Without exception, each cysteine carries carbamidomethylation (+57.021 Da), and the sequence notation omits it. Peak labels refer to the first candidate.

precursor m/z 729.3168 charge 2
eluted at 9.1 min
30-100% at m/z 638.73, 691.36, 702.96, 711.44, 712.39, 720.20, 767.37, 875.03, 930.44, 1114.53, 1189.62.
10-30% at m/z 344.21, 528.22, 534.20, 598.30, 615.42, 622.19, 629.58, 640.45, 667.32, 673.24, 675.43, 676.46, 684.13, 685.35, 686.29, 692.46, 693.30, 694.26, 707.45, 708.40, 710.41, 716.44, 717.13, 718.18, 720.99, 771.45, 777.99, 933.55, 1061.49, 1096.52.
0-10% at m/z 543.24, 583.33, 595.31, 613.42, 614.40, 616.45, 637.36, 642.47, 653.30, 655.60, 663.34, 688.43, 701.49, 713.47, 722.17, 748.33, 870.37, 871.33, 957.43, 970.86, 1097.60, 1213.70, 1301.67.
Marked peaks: [(344.21, "b3"), (528.22, "b5"), (653.30, "y5"), (663.34, "a6"), (691.36, "b6"), (692.46, "b6 isotope"), (693.30, "y6-NH3"), (694.26, "y6-NH3 isotope"), (710.41, "y6"), (720.20, "p-H2O^2+"), (748.33, "b7"), (767.37, "y7"), (930.44, "y8"), (933.55, "b9"), (1061.49, "b10"), (1096.52, "y10-H2O"), (1114.53, "y10"), (1189.62, "b11")]
Sequence: SQQPSYGGQQQSY
Match confidence: near certain, 99%
Modifications: none
Chemical formula: C61H88N18O24
Calculated mass: 1456.6219 Da
Mass error: -1.9 ppm
Cleavages seen: 8 of 12
Measured neutral mass: 1456.619 Da

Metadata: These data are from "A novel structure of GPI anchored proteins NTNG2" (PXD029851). Sample origin: Homo sapiens. The study examines which ethanolamine-phosphate on the GPI glycan (on the second or third mannose) bridges the GPI-anchored protein NTNG2. HA-tagged NTNG2 expressed in Expi293F cells was released by PI-PLC, purified, and its C-terminal GPI-linked peptide was characterised by LC-MS/MS. A single run is deposited. Experimental condition: strain: Expi293F; material: purified protein from PI-PLC-released cell supernatant; genotype: transient expression of HA-NTNG2; extract: HA affinity purification, in-gel chymotrypsin digest. Cleaved with chymotrypsin. Instrument used: LTQ Orbitrap Velos. Low-resolution MS/MS; allow 0.5 m/z on fragment masses.